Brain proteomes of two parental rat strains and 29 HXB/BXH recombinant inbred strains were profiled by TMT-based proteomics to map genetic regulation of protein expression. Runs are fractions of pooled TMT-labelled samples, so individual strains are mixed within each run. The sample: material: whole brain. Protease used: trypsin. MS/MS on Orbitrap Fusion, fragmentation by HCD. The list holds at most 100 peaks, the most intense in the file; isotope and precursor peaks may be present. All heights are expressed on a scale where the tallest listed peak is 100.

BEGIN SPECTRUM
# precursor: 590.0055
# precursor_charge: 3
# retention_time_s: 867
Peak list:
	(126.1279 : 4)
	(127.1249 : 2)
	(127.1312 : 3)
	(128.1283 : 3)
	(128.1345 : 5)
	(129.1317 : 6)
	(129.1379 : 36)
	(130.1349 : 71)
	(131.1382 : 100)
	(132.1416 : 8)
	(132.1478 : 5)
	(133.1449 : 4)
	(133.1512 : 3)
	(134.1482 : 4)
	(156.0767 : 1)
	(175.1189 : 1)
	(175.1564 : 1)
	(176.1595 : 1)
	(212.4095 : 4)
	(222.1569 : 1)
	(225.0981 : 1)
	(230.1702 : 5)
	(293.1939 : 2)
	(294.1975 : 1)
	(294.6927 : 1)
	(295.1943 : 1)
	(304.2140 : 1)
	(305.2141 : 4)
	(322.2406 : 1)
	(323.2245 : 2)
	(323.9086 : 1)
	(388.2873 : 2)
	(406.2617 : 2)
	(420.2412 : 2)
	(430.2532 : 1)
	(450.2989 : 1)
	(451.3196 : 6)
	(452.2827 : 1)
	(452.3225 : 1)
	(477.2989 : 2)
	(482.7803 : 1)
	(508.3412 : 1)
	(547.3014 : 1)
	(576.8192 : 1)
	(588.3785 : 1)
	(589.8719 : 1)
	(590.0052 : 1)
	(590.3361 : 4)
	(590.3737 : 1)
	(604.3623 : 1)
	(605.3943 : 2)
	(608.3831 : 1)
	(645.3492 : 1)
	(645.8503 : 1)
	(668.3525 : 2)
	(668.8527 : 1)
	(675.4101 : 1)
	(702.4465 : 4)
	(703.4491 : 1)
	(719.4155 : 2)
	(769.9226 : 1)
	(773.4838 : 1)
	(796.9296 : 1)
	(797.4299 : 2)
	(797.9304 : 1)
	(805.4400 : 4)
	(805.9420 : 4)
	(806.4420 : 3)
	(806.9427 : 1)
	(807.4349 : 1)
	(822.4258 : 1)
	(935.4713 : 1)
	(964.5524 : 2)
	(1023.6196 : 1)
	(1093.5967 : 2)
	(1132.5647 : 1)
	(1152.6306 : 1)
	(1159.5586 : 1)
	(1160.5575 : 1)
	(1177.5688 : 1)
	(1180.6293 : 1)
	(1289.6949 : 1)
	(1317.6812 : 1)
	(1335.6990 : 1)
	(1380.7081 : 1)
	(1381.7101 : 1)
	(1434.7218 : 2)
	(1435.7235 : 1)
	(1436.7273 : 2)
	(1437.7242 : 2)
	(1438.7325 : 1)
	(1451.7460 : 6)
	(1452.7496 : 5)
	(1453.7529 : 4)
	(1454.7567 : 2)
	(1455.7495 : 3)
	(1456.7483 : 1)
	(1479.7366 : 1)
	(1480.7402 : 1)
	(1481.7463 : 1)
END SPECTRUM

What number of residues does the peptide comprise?
Residue count: 9.

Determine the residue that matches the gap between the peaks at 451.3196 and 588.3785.
The separation is 137.0589, consistent with histidine (H) at residue mass 137.0589.

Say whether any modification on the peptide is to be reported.
Yes. The peptide carries the following: a TMTpro tag on the N-terminus and a TMTpro tag on K9.

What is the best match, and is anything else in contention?
[+304.2071]-FRQVEESHK[+304.2071]
Probability: 99%

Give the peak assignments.
126.13 reporter ion, 127.12 reporter ion, 127.13 reporter ion, 128.13 reporter ion, 128.13 reporter ion, 129.13 reporter ion, 129.14 reporter ion, 130.13 reporter ion, 131.14 reporter ion, 132.14 reporter ion, 132.15 reporter ion, 133.14 reporter ion, 133.15 reporter ion, 134.15 reporter ion, 294.69 y(2)²⁺, 305.21 intact tag, 451.32 y(1), 452.28 b(1), 452.32 y(1) isotope, 482.78 b(5)²⁺, 547.30 b(6)²⁺, 588.38 y(2), 590.01 p³⁺, 608.38 b(2), 675.41 y(3), 719.42 b(3)-NH3, 964.55 b(5), 1093.60 b(6), 1152.63 a(7), 1180.63 b(7), 1289.69 a(8), 1317.68 b(8)

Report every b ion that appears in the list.
b1, b2, b5, b6, b7 and b8.